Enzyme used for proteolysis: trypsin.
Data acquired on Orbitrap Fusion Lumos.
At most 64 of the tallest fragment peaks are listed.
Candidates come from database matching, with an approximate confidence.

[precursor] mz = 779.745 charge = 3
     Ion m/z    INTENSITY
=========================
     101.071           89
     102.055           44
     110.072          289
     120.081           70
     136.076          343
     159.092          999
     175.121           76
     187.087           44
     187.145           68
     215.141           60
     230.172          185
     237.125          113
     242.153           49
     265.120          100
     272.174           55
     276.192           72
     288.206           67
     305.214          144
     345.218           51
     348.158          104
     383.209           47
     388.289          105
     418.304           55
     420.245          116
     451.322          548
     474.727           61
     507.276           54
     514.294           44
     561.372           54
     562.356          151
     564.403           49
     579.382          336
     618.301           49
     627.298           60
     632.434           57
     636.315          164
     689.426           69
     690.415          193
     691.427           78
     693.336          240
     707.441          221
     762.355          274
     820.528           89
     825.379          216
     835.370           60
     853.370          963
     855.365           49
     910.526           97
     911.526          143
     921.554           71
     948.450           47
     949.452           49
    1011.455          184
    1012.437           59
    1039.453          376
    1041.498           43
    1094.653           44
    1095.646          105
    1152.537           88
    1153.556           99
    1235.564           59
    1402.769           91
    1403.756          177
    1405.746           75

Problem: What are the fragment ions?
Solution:
- imm. Q, 101.071
- imm. E, 102.055
- imm. Y, 136.076
- imm. W, 159.092
- internal IT-28, 187.145
- internal IT, 215.141
- internal TY-28, 237.125
- internal LQ, 242.153
- internal TY, 265.120
- cleaved tag, 305.214
- b1, 420.245
- y1, 451.322
- b2, 507.276
- y2-18, 561.372
- y2-17, 562.356
- y2, 579.382
- b3-18, 618.301
- b3, 636.315
- y3-18, 689.426
- y3-17, 690.415
- b4, 693.336
- y3, 707.441
- y4, 820.528
- a5, 825.379
- b5-18, 835.370
- b5, 853.370
- a6, 1011.455
- b6, 1039.453
- b7, 1152.537
- b8-18, 1235.564

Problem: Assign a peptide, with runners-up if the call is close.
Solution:
1) [+304.2071]-DSEGC[+57.0215]WITYTLQQK[+304.2071]	confident

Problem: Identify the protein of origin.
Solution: Integrin beta-2 (Itgb2, P11835), residues 668 to 681.

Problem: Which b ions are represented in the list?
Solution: b1, b2, b3, b4, b5, b6 and b7.

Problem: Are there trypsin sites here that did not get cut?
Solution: It has none.

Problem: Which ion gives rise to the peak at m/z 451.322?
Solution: It is y1 at m/z 451.322: the last residue (K), charge 1+.